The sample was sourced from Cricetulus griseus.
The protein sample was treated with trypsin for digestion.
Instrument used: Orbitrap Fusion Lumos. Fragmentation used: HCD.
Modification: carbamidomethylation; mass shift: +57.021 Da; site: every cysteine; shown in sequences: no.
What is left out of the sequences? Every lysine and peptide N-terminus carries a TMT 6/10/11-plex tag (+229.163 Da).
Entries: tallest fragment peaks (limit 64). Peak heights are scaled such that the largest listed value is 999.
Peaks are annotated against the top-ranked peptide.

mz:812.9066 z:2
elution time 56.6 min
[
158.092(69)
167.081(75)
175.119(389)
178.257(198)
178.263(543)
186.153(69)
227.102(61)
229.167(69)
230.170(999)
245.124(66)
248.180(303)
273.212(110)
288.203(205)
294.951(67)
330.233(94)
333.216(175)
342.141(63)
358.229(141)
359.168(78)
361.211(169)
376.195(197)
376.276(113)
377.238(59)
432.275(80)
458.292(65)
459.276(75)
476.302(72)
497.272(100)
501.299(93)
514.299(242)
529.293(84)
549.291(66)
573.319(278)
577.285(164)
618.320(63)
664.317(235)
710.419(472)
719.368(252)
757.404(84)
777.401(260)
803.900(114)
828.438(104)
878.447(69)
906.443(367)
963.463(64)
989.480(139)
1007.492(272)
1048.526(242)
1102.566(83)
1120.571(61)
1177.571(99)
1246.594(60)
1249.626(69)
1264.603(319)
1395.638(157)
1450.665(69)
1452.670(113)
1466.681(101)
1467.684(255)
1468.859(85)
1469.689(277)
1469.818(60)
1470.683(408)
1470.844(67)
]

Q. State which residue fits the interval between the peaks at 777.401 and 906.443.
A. Peak-to-peak difference 129.042; matches glutamate (E), residue mass 129.043.

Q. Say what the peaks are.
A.
  175.119 y1 +R
  376.195 y3 +NS
  618.320 y5 +LE
  719.368 y6 +T
  1048.526 y9 +SLE
  1177.571 y10 +E
  1264.603 y11 +S
  361.211 b1 +M
  577.285 b3 +SE
  664.317 b4 +S
  777.401 b5 +L
  906.443 b6 +E
  1007.492 b7 +T
  1120.571 b8 +L
  1249.626 b9 +E
  158.092 y1-NH3
  245.124 y2-NH3
  359.168 y3-NH3
  1246.594 y11-H2O
  989.480 b7-H2O
  1102.566 b8-H2O
  333.216 a1
  549.291 a3
  878.447 a6
  803.900 precursor-H2O++
  230.170 intact tag

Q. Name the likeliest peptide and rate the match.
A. MSESLETLENSR
Est. probability: 99%
Runners-up: none close

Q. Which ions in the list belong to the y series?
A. y1, y3, y5, y6, y9, y10 and y11.

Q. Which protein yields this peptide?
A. DNA polymerase kappa (Polk, A0A9J7FDD6), residues 606 to 617 (shared; other genes: 1).

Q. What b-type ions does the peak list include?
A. b1, b3, b4, b5, b6, b7, b8 and b9.